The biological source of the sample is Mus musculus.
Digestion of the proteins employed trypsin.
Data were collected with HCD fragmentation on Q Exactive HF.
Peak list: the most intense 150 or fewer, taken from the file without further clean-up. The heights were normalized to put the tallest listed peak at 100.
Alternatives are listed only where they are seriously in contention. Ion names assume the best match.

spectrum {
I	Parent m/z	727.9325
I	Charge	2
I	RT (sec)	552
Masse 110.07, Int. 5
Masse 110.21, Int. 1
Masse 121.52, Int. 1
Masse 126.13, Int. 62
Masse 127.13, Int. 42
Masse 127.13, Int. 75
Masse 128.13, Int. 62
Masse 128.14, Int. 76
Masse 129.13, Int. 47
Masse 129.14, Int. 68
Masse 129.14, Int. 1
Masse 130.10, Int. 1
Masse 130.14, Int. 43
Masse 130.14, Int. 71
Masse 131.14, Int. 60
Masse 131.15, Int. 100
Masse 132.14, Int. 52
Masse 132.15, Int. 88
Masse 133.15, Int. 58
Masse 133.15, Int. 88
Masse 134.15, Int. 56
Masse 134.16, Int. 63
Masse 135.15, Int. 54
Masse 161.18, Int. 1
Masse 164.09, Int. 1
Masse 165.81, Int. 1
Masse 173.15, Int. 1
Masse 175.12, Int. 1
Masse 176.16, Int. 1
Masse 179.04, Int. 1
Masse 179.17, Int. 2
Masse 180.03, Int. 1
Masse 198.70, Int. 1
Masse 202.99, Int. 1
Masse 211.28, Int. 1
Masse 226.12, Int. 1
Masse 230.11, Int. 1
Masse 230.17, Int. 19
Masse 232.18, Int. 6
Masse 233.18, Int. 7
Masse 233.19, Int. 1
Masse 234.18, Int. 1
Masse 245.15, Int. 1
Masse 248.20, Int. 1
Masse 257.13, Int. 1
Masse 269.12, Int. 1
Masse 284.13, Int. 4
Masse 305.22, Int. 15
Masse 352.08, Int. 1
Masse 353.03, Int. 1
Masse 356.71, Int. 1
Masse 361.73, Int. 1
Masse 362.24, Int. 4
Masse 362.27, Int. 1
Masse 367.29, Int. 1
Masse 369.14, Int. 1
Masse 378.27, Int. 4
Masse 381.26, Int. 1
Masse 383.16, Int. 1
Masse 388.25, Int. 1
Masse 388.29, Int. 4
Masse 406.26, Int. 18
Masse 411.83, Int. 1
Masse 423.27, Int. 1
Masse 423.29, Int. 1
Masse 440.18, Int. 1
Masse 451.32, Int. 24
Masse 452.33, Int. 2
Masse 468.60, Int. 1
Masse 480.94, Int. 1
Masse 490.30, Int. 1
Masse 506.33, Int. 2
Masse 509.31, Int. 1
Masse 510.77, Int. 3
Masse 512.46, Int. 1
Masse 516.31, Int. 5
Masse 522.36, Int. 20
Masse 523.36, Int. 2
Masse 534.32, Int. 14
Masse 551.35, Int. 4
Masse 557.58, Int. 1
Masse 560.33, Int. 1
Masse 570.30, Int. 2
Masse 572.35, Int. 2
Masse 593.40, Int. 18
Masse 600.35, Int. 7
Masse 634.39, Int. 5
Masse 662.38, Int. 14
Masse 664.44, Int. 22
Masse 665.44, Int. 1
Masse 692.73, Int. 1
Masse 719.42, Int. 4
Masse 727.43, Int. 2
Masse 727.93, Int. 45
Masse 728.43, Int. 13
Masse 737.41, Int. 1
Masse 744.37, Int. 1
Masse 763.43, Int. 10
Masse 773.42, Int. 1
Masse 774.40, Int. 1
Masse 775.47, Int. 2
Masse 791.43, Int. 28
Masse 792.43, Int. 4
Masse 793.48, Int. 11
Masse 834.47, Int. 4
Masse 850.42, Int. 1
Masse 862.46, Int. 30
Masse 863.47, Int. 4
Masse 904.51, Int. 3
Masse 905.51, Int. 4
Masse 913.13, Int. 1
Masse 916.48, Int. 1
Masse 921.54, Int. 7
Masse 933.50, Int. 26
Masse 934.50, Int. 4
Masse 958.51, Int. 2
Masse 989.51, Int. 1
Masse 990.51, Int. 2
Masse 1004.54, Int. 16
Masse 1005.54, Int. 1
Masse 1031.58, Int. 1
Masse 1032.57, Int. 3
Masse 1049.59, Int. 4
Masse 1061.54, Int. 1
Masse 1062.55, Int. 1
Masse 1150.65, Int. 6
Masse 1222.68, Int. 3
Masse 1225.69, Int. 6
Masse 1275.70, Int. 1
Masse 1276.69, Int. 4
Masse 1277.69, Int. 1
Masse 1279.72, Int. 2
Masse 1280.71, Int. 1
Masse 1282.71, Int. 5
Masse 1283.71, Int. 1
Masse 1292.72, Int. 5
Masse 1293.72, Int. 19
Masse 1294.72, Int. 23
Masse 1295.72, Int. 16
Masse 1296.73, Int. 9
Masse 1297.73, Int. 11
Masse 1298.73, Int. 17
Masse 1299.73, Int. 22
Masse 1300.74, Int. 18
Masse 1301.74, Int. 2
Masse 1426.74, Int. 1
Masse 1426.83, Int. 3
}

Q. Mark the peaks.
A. 451.32 is y1 | 522.36 is y2 | 593.40 is y3 | 664.44 is y4 | 793.48 is y5 | 921.54 is y6 | 1049.59 is y7 | 406.26 is b1 | 534.32 is b2 | 662.38 is b3 | 791.43 is b4 | 862.46 is b5 | 933.50 is b6 | 1004.54 is b7 | 775.47 is y5-H2O | 904.51 is y6-NH3 | 1031.58 is y7-H2O | 1032.57 is y7-NH3 | 516.31 is b2-H2O | 773.42 is b4-H2O | 774.40 is b4-NH3 | 916.48 is b6-NH3 | 378.27 is a1 | 506.33 is a2 | 634.39 is a3 | 763.43 is a4 | 834.47 is a5 | 905.51 is a6 | 719.42 is p-NH3(2+) | 727.93 is p(2+) | 257.13 is int(QQ) | 305.22 is intact tag | 126.13 is tag reporter | 127.13 is tag reporter | 127.13 is tag reporter | 128.13 is tag reporter | 128.14 is tag reporter | 129.13 is tag reporter | 129.14 is tag reporter | 129.14 is tag reporter | 130.14 is tag reporter | 130.14 is tag reporter | 131.14 is tag reporter | 131.15 is tag reporter | 132.14 is tag reporter | 132.15 is tag reporter | 133.15 is tag reporter | 133.15 is tag reporter | 134.15 is tag reporter | 134.16 is tag reporter | 135.15 is tag reporter | 452.33 is y1 13C | 523.36 is y2 13C | 665.44 is y4 13C | 728.43 is p(2+) 13C | 792.43 is b4 13C | 863.47 is b5 13C | 934.50 is b6 13C | 1005.54 is b7 13C

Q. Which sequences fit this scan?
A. [+304.2071]-TQQEAAAK[+304.2071]
Confidence in the match: 99%

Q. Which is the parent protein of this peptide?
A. Protein ERGIC-53 (Lman1, Q9D0F3), residues 507 to 514.

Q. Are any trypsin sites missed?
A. There are none.